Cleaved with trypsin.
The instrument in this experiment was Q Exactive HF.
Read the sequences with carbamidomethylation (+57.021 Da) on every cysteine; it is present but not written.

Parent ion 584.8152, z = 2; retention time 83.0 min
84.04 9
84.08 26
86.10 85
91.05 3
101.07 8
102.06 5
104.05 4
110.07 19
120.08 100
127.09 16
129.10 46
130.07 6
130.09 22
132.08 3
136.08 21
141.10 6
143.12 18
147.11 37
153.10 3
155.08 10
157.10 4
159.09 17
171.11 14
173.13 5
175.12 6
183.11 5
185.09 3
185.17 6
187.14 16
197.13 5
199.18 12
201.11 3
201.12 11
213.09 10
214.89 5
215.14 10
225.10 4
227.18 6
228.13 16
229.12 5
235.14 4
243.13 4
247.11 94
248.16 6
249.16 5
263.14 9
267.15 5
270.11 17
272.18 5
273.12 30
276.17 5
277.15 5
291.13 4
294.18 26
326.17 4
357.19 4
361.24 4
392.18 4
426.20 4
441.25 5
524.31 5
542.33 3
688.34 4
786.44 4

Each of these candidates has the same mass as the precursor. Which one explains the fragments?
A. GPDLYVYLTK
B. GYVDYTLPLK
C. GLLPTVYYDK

A, i.e. GPDLYVYLTK. Matches (b and y ions) = 7 for A, 1 for B and 2 for C.

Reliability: 99%
Peaks accounted for: 84.08 (imm(K-NH3)), 86.10 (imm(L/I)), 127.09 (a2+), 129.10 (y1-H2O+), 130.09 (y1-NH3+), 136.08 (imm(Y)), 147.11 (y1+), 155.08 (b2+), 248.16 (y2+), 270.11 (b3+), 326.17 (int. PDL), 361.24 (y3+), 392.18 (int. DLY), 426.20 (int. YVY), 524.31 (y4+), 786.44 (y6+)